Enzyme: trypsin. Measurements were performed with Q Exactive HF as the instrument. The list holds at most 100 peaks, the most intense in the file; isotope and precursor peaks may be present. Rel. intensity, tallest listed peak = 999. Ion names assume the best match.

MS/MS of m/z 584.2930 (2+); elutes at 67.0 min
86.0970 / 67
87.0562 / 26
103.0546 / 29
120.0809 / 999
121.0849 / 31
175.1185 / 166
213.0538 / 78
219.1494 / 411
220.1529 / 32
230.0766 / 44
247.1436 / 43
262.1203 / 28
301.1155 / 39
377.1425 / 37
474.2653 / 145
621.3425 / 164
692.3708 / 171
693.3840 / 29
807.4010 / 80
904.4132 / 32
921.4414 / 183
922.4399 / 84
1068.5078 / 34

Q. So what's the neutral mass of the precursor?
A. First m/z − 1.00728, then × 2: 1166.571 Da.

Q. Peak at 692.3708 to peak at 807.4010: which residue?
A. A residue mass of 115.0269, that of aspartate (D), matches the observed gap of 115.0302.

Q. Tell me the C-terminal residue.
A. Arginine, R.

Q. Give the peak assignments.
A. 175.1185 is y1 +R | 474.2653 is y4 +GIE | 692.3708 is y6 +AF | 807.4010 is y7 +D | 921.4414 is y8 +N | 1068.5078 is y9 +F | 247.1436 is b2 +VF | 904.4132 is y8-17 | 219.1494 is a2 | 230.0766 is int(ND) | 262.1203 is int(FN) | 301.1155 is int(NDA) | 377.1425 is int(FND) | 86.0970 is imm L/I | 87.0562 is imm N | 120.0809 is imm F | 121.0849 is imm F isotope | 220.1529 is a2 isotope | 922.4399 is y8 isotope

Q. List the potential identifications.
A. {"VFNDAFGIER": 0.99}